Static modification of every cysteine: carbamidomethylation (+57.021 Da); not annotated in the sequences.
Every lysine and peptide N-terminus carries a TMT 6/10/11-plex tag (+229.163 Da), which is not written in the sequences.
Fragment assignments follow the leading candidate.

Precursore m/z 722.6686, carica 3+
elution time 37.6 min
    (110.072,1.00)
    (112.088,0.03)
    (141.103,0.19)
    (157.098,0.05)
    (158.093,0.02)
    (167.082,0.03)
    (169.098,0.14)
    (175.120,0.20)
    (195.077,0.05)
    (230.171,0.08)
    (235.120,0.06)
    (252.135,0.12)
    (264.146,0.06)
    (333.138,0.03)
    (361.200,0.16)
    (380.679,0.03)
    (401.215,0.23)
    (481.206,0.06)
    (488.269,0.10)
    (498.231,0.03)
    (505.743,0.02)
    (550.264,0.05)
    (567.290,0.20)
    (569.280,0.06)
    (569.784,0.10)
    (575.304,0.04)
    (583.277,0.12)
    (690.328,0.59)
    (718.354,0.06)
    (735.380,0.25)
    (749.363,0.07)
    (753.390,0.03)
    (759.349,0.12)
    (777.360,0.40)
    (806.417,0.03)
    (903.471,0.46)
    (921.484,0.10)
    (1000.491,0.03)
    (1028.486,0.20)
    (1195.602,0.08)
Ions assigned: y1 +R 175.120, y3 +PE 401.215, y5 2+ +PS(+79.97) 333.138, b3 +GSN 488.269, b4 +S 575.304, b5 +D 690.328, b6 +S 777.360, b9 +PPG 1028.486, b10 2+ +H 583.277, y1-NH3 158.093, y5-H3PO4 567.290, y7-H3PO4 735.380, y8-H3PO4 806.417, y9-H3PO4 903.471, b6-H2O 759.349, a6 749.363, a9 1000.491, int. PA-CO 141.103, int. PA 169.098, int. HP 235.120, int. PPG 252.135, imm H 110.072, imm R-NH3 112.088, cleaved tag 230.171
Call: GSNSDSPPGHPAPAPS(+79.97)PER
Est. probability: 0.99
Competing matches: nothing close
PTMs: phosphorylation on S16
Mass error: +4.5 ppm
Source protein: Ankyrin repeat domain-containing protein 63 (Ankrd63, A2ARS0)
Taxon: Mus musculus
Measured neutral mass: 2164.984 Da
Stretches of unproven order: G1-N3, P7-G9, P11-A14, P15-S16, P17-E18

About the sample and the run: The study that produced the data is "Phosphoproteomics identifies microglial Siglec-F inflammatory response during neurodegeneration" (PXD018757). The sample was obtained from Mus musculus. Conditions of this sample: method: TMT labelled, phosphopeptide enrichment, LC-MS/MS. Proteolysis: trypsin. The fragments were produced by HCD.